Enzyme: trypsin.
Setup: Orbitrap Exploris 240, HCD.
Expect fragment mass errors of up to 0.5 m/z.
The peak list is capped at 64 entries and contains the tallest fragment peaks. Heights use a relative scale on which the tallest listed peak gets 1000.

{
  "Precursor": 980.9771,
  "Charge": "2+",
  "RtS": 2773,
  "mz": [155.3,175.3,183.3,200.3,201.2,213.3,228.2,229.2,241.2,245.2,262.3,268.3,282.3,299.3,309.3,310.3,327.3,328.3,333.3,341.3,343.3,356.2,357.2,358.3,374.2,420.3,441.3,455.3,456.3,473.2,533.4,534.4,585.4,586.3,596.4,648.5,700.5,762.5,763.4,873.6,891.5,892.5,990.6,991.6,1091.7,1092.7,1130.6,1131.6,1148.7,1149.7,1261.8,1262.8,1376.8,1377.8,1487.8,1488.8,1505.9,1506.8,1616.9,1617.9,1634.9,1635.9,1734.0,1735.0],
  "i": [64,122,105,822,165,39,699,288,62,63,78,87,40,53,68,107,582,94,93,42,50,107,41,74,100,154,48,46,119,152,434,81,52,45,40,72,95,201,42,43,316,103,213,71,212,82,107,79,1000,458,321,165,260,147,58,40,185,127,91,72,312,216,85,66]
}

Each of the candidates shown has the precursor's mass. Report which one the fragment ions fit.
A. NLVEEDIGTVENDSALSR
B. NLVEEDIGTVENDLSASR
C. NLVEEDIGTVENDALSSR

NLVEEDIGTVENDLSASR, labeled B.

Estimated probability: 0.99
Interpreted peaks: {"y1+": 175.3, "y2+": 262.3, "y3+": 333.3, "y4+": 420.3, "y5+": 533.4, "y6+": 648.5, "y7+": 762.5, "y8+": 891.5, "y9+": 990.6, "y10+": 1091.7, "y11+": 1148.7, "y12+": 1261.8, "y13+": 1376.8, "y14+": 1505.9, "y15+": 1634.9, "y16+": 1734.0, "b2+": 228.2, "b3+": 327.3, "b4+": 456.3, "b5+": 585.4, "b6+": 700.5, "y2-NH3+": 245.2, "y8-H2O+": 873.6, "y11-H2O+": 1130.6, "y14-H2O+": 1487.8, "y15-H2O+": 1616.9, "b3-H2O+": 309.3, "b3-NH3+": 310.3, "a2+": 200.3, "a3+": 299.3, "y5+ iso1": 534.4, "y7+ iso1": 763.4, "y8+ iso1": 892.5, "y9+ iso1": 991.6, "y10+ iso1": 1092.7, "y11+ iso1": 1149.7, "y12+ iso1": 1262.8, "y13+ iso1": 1377.8, "y14+ iso1": 1506.8, "y15+ iso1": 1635.9, "y16+ iso1": 1735.0}